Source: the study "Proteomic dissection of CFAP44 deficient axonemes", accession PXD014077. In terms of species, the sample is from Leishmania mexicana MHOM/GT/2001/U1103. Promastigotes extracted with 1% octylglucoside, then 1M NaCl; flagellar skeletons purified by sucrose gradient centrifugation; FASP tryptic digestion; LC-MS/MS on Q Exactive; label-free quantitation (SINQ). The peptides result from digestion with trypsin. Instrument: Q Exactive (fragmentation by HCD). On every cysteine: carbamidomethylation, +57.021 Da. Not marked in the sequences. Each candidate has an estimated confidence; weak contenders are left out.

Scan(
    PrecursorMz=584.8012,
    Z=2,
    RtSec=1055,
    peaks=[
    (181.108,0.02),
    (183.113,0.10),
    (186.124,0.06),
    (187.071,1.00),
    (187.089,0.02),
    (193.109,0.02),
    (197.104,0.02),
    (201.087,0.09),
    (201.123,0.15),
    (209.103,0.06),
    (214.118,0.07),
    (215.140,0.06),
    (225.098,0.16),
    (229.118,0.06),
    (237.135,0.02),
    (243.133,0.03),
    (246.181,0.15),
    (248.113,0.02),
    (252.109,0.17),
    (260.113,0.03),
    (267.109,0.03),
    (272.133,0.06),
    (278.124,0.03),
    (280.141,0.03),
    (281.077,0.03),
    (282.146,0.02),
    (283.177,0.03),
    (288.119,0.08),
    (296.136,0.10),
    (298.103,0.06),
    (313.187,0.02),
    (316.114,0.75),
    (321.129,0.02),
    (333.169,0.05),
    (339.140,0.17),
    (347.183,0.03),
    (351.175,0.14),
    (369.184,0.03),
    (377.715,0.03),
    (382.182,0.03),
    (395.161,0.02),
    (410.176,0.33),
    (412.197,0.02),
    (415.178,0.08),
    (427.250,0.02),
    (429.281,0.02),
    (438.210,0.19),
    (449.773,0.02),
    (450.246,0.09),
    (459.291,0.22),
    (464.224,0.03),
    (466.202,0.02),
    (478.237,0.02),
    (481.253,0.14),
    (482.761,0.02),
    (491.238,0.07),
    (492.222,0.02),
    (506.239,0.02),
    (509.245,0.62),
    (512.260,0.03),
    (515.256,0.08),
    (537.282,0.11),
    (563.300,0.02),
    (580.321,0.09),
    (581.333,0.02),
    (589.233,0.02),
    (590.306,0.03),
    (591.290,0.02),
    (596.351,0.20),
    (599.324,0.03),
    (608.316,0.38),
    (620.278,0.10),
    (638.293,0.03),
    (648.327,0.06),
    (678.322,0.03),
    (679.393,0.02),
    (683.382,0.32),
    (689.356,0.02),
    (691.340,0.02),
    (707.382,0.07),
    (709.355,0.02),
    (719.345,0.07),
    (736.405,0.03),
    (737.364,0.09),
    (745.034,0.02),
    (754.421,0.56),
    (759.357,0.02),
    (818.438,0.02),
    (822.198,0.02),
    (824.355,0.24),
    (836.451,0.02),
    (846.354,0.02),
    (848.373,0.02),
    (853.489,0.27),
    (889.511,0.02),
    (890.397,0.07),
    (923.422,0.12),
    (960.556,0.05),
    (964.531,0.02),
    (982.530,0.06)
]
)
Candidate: DAEVASHNVVK (0.99)
Cleavages seen: 8 of 10 | Source protein: Coiled-coil domain-containing protein 39 (LMXM_30_0230, E9B1H3) | Observed mass: 1167.588 Da
Labelled peaks: 187.07 is b2, 316.11 is b3, 754.42 is y7, 410.18 is internal-ASHN, 683.38 is y6, 853.49 is y8, 824.36 is b8, 459.29 is y4, 596.35 is y5, 438.21 is internal-SHNV, 252.11 is internal-HN, 339.14 is internal-SHN, 225.10 is internal-SH, 201.12 is internal-EV-CO, 246.18 is y2, 351.18 is internal-HNV, 923.42 is b9, 296.14 is internal-ASH, 201.09 is internal-AE, 450.25 is internal-HNVV, 415.18 is b4, 288.12 is a3, 214.12 is internal-NV, 186.12 is internal-NV-CO, 982.53 is y9, 298.10 is b3-H2O, 229.12 is internal-EV, 736.41 is y7-H2O, 278.12 is internal-ASH-H2O, 377.72 is y7^2, 427.25 is y8^2, 197.10 is internal-SH-CO, 313.19 is internal-NVV, 964.53 is y9-H2O, 321.13 is internal-SHN-H2O, 482.76 is y9-H2O^2